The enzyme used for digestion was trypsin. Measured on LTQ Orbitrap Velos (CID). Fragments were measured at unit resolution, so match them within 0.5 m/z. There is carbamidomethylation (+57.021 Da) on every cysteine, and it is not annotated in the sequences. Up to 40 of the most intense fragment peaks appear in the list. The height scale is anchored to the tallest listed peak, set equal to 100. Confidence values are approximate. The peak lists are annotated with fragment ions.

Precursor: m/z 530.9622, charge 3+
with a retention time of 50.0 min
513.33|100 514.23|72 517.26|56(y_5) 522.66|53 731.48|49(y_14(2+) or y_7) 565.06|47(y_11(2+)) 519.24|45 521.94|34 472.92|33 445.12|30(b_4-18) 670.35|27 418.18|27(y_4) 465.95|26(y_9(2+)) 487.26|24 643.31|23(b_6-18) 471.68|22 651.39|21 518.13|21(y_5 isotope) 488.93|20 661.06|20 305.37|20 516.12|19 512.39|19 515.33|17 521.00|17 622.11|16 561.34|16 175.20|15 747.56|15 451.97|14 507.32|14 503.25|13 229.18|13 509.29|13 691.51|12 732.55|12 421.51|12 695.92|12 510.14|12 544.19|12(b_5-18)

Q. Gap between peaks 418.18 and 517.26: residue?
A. Observed difference: 99.08. Matching residue: valine (V). Residue mass: 99.07.

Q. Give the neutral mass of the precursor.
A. Neutral mass = 3 × (m/z − 1.00728) = 1589.865 Da.

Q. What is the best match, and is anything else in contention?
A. EIGYVVAQDVVLTGK (99%)